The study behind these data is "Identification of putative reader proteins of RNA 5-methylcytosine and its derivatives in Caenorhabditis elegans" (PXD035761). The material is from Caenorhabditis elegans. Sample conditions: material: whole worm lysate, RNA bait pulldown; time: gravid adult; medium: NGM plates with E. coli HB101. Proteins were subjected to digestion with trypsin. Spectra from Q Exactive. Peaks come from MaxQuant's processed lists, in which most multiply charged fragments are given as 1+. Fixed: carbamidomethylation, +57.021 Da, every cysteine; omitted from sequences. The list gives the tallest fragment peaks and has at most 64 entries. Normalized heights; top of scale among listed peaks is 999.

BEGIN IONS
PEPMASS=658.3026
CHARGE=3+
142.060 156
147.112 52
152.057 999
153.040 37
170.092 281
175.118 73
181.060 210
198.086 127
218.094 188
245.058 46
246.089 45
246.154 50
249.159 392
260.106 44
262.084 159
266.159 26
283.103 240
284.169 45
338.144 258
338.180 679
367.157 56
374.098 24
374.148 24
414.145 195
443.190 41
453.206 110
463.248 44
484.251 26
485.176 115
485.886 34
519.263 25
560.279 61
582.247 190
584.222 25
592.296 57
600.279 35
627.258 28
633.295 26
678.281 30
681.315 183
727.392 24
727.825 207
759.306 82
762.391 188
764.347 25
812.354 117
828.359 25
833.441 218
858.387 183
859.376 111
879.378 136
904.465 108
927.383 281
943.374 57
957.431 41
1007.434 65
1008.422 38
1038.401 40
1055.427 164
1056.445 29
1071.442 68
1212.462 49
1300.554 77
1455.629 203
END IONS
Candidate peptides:
- YLQNPGPDMVVCDEAHK (confidence 0.99)
Theoretical neutral mass: 1971.8819 Da
Mass error: +2.1 ppm
Protein's organism: Caenorhabditis elegans
Order not shown by the fragments: Y1-N4, P5-G6, P7-M9, C12-D13, E14-A15
Peak labels:
y1: 147.112
a2: 249.159
y2-H2O: 266.159
y2: 284.169
int. EAH: 338.144
y3-NH3: 338.180
int. PGPD: 367.157
y4: 484.251
b4: 519.263
y5-NH3: 582.247
y13 2+: 727.825
y6: 759.306
y7: 858.387
y8: 957.431
y9-NH3: 1071.442
y11: 1300.554